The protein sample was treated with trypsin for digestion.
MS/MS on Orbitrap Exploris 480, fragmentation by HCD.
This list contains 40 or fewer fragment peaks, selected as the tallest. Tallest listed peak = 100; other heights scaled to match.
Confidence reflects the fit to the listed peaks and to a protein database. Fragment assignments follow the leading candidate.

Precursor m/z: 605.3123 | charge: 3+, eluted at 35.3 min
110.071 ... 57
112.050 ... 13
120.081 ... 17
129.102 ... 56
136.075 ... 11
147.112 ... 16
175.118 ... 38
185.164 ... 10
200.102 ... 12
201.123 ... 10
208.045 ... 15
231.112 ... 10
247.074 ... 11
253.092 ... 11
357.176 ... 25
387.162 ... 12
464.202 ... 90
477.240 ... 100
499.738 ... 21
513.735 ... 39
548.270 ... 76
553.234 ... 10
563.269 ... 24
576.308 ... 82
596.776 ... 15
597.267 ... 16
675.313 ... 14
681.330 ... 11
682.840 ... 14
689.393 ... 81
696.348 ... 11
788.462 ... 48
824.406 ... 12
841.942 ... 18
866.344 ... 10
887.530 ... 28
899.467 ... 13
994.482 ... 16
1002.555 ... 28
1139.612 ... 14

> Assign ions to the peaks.
175.118	y1 +R
477.240	y5
576.308	y6 +V
689.393	y7 +L
788.462	y8 +V
887.530	y9 +V
1002.555	y10 +D
1139.612	y11 +H
841.942	y16^2
247.074	b2 +MD
675.313	b6
464.202	b8^2 +HD
513.735	b9^2 +V
563.269	b10^2 +V
253.092	HD internal
110.071	imm H

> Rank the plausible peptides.
MDKSNVHDVVLVGGSTR, probability 0.99
Further peaks fit a co-eluting peptide: DRDQYGMIGR/2 at m/z 605.78, with b3 387.162, y6 696.348, y7 824.406, b7 866.344